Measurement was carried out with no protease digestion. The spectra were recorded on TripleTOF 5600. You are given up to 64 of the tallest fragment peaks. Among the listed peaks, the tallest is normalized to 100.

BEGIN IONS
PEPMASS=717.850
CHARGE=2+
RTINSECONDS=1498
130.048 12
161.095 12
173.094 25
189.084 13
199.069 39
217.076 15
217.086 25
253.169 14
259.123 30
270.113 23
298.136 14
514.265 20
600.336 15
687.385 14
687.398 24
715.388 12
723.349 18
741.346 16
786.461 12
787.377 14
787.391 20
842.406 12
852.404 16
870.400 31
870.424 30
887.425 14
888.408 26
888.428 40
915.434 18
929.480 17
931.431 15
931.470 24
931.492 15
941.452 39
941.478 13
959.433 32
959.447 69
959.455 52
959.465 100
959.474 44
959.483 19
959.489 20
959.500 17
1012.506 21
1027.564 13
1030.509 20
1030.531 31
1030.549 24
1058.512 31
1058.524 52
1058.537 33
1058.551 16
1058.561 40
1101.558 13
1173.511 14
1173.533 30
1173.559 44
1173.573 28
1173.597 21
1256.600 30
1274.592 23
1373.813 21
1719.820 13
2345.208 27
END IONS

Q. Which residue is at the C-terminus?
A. Alanine (A).

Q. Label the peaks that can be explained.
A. b8 at 959.455, b9 at 1058.524, b10 at 1173.559, b7 at 888.428, b8-H2O at 941.452, a9 at 1030.531, b7-H2O at 870.400, b11-H2O at 1256.600, a2 at 217.086, a8 at 931.470, b11 at 1274.592, y11-NH3 at 1173.597, b4 at 514.265, b6 at 787.377, y2 at 161.095

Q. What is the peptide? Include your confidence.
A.
* EDLRSWTAVDTAA | almost certain, 99%

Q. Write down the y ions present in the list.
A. y2.